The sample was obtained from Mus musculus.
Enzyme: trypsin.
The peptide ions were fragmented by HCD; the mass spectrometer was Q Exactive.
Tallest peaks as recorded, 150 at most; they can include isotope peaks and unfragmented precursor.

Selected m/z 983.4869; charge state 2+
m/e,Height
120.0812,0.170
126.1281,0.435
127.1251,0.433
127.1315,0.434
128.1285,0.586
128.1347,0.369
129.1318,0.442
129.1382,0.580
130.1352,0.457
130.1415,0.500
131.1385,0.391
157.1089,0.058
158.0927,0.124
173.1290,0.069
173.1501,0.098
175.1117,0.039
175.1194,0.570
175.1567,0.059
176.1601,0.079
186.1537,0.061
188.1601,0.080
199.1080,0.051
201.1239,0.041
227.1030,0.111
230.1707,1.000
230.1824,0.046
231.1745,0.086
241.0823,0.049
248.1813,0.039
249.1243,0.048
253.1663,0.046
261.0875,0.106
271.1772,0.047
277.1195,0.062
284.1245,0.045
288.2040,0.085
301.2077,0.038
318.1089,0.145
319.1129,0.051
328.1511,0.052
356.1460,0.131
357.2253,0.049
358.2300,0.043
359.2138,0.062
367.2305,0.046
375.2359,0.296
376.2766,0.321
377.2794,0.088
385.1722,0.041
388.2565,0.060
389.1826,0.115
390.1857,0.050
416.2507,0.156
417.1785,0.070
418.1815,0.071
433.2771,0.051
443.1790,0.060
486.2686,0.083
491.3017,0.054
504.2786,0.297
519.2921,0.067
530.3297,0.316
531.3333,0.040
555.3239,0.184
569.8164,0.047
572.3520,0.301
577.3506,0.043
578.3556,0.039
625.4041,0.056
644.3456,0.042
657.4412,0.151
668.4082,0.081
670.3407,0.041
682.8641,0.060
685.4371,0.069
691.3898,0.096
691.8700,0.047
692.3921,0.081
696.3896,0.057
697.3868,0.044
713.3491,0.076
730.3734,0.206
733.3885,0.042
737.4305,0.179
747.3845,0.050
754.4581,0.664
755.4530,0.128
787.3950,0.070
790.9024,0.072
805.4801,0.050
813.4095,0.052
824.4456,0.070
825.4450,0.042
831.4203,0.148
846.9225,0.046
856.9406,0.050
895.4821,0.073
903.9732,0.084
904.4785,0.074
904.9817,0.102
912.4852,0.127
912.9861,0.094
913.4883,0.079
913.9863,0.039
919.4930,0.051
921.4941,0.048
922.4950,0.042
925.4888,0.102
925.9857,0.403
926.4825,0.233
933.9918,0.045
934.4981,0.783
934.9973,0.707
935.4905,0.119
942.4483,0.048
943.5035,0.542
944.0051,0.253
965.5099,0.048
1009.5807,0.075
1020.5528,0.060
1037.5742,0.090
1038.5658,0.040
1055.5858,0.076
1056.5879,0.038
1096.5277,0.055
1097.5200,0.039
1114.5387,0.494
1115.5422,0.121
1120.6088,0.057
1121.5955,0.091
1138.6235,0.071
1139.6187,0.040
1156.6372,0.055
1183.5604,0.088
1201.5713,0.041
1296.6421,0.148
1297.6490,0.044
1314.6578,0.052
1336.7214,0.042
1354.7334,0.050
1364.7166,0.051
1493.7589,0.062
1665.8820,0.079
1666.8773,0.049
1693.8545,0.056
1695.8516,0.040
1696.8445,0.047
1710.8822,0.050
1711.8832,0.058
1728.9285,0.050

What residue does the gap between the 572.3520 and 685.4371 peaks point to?
Difference 113.0851, in line with leucine or isoleucine (L/I) (residue mass 113.0841).

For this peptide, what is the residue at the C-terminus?
Arginine, i.e. R.

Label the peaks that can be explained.
mz,ion
175.12,y1 +R
288.20,y2 +L
375.24,y3 +S
504.28,y4 +E
730.37,y6 +PE
831.42,y7 +T
1114.54,y10 +PGE
416.25,b1 +[TMT6plex]-W
572.35,b2 +R
685.44,b3 +L
157.11,y1-H2O
158.09,y1-NH3
271.18,y2-NH3
357.23,y3-H2O
486.27,y4-H2O
713.35,y6-NH3
813.41,y7-H2O
942.45,y8-H2O
1096.53,y10-H2O
1183.56,y11-H3PO4
1296.64,y12-H3PO4
555.32,b2-NH3
668.41,b3-NH3
754.46,b4-H3PO4
1037.57,b7-H3PO4
519.29,b7-H3PO4²⁺
1138.62,b8-H3PO4
569.82,b8-H3PO4²⁺
1364.72,b10-H3PO4
682.86,b10-H3PO4²⁺
1493.76,b11-H3PO4
747.38,b11-H3PO4²⁺
790.90,b12-H3PO4²⁺
388.26,a1
657.44,a3
934.50,parent-H3PO4²⁺
173.13,int. SL-CO
199.11,int. TP
201.12,int. SL
227.10,int. PE
284.12,int. PGE
328.15,int. ETP
356.15,int. PEE
385.17,int. PGET
443.18,int. PEES
230.17,tag ion
126.13,reporter ion
127.13,reporter ion
127.13,reporter ion
128.13,reporter ion
128.13,reporter ion
129.13,reporter ion
129.14,reporter ion
130.14,reporter ion
130.14,reporter ion
131.14,reporter ion
231.17,tag ion 13C
935.00,parent-H3PO4²⁺ 13C
935.49,parent-H3PO4²⁺ 13C2
1115.54,y10 13C
1139.62,b8-H3PO4 13C
1297.65,y12-H3PO4 13C

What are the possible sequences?
* [TMT6plex]-WRLS[Phospho]PGETPEESLR (secure)

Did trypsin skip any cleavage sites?
Yes, 1; the enzyme did not cut after R2.

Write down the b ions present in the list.
b1, b2 and b3.